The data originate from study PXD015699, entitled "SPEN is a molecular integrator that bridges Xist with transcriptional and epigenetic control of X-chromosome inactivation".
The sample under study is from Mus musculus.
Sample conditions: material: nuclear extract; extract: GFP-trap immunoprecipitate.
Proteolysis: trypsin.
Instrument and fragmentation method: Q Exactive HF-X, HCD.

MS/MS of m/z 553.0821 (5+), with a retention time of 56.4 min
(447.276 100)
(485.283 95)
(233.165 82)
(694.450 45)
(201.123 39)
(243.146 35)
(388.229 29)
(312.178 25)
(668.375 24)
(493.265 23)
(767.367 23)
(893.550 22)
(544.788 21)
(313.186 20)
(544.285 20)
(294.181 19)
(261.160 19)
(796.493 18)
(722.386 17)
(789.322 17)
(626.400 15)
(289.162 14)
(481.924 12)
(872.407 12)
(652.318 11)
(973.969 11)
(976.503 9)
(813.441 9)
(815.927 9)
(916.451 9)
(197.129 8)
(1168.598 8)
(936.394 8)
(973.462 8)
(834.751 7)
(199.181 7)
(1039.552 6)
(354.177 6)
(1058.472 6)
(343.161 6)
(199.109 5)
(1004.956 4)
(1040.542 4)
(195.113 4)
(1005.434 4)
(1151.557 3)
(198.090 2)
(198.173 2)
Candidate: FLALQDKNSDADFKENEKFVQFK, 0.90
Modifications: none
Molecular formula: C126H189N31O39
Calculated mass: 2760.3759 Da
Precursor error: -0.6 ppm
Share of listed intensity explained: 30%
Backbone bonds with an ion: 8 of 22
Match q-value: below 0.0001
From protein: E3 SUMO-protein ligase NSE2 (Nsmce2, Q91VT1)
Protein positions: 108-130
Fragment matches: y2 294.18, y5 668.38, y8 1039.55, y9 1168.60, y11(2+) 722.39, y11(3+) 481.92, y15(2+) 916.45, y16(2+) 973.46, b2 261.16, y9-17 1151.56, b2-18 243.15, a2 233.17, internal-ALQ 313.19, y16(2+)+i 973.97